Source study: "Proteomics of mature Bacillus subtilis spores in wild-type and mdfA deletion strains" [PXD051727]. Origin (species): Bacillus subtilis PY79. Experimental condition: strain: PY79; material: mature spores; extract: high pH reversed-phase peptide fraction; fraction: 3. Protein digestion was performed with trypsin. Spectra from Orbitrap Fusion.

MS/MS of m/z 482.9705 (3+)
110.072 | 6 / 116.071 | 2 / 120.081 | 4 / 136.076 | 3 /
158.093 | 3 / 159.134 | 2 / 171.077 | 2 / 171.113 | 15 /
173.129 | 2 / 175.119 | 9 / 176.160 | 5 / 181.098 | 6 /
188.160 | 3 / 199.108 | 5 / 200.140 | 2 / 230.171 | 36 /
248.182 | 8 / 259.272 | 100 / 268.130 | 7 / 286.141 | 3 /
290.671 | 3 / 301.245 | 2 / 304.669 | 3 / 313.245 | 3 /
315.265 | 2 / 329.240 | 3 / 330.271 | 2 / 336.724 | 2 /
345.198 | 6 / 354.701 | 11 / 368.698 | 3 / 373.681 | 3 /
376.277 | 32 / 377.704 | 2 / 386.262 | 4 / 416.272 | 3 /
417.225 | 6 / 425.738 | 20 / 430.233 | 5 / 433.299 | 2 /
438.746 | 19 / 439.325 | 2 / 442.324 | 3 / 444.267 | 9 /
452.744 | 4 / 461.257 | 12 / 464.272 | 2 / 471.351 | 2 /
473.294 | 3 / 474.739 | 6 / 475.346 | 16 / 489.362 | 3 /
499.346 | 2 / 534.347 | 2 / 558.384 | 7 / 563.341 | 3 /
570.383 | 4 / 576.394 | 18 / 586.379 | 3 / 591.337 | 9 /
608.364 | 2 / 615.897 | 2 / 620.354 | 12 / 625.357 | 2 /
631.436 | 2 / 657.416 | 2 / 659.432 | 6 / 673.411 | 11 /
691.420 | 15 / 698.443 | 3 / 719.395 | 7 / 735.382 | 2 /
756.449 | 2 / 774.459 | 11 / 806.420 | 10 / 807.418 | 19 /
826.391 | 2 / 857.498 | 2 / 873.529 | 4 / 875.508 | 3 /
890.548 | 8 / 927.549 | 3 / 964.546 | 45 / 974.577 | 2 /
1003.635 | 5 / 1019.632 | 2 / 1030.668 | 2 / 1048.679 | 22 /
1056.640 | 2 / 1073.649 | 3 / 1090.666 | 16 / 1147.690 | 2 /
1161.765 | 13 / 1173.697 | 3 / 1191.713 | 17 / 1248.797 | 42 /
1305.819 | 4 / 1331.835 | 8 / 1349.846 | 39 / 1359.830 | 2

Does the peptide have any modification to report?
The answer is yes: a TMT 6/10/11-plex tag on K5 and a TMT 6/10/11-plex tag on K9.

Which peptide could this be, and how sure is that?
- PTSLK[TMT6plex]DTVK[TMT6plex] [0.99]

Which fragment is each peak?
y1 at 376.277, y2 at 475.346, y3 at 576.394, y4 at 691.420, y5 at 1048.679, y6 at 1161.765, y7 at 1248.797, y8 at 1349.846, b2 at 199.108, b3 at 286.141, y3-H2O at 558.384, y4-H2O at 673.411, y5-H2O at 1030.668, y7-H2O^2+ at 615.897, y8-H2O at 1331.835, b2-H2O at 181.098, b3-H2O at 268.130, a2 at 171.113, int(LK[TMT6plex]D) at 586.379, int(TSLK[TMT6plex]) at 659.432, whole tag at 230.171

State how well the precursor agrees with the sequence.
Expected m/z 482.9693; deviation +2.6 ppm.

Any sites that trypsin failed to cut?
1 (after K5).

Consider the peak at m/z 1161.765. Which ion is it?
The identity of the m/z 1161.765 peak is y6: the last 6 residues (LKDTVK), charge 1+.

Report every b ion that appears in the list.
b2 and b3.